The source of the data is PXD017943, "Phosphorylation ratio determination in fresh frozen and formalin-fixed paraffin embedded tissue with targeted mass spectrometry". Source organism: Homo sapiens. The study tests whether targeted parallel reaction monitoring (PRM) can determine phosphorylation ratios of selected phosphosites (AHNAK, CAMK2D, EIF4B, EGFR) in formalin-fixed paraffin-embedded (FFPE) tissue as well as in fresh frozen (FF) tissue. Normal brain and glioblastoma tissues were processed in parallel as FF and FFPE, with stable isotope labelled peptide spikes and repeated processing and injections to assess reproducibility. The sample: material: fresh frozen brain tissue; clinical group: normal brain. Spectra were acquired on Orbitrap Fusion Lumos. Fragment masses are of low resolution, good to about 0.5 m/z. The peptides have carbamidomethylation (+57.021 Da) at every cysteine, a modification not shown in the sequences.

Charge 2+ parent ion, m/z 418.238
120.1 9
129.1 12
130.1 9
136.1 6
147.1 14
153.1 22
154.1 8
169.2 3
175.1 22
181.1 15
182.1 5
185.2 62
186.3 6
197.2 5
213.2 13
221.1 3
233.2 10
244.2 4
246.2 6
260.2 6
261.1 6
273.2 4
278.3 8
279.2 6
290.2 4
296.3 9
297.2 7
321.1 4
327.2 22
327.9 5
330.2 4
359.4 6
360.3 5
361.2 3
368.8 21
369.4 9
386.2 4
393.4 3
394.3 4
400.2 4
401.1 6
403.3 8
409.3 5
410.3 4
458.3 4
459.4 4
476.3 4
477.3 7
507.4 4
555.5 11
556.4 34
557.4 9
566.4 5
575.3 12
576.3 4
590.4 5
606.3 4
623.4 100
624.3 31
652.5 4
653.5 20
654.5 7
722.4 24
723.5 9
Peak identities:
ion	m/z
y1	147.1
y2	260.2
y3	359.4
y5	623.4
y6	722.4
b2	213.2
b4	477.3
y1-H2O	129.1
y5-NH3	606.3
a2	185.2
precursor-H3PO4++	369.4
y5 isotope	624.3
y6 isotope	723.5
Rank 1: LVPS[Phospho]VLK
Conf.: fair
Close rivals: LVGYLDR, speculative
Precursor neutral mass: 834.461 Da